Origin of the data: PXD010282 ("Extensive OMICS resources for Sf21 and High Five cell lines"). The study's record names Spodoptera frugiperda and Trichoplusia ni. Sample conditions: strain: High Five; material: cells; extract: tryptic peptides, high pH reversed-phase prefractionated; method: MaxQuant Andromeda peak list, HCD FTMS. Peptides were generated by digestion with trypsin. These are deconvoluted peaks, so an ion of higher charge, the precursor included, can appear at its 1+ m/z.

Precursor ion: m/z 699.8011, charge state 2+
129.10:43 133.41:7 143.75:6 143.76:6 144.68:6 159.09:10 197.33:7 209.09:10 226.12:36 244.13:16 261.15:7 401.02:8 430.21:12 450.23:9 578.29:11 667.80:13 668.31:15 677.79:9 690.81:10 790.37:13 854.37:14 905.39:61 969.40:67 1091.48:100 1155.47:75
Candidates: {"DKWDEM(+15.99)QSSTR": "confident"}
PTMs: oxidation on M6; Molecular formula: C56H87N17O23S; Calculated mass: 1397.5881 Da; Residues whose order the peaks leave open: D1-K2, E5-M6, S8-R11
Annotated peaks: imm. W at 159.09, b_2-H2O+ at 226.12, b_2+ at 244.13, b_3+ at 430.21, y_4+ at 450.23, y_5+ at 578.29, parent-CH4SO++ at 667.80, parent-CH4SO++ iso1 at 668.31, y_7-CH4SO+ at 790.37, y_7+ at 854.37, y_8+ at 969.40, y_9-CH4SO+ at 1091.48, y_9+ at 1155.47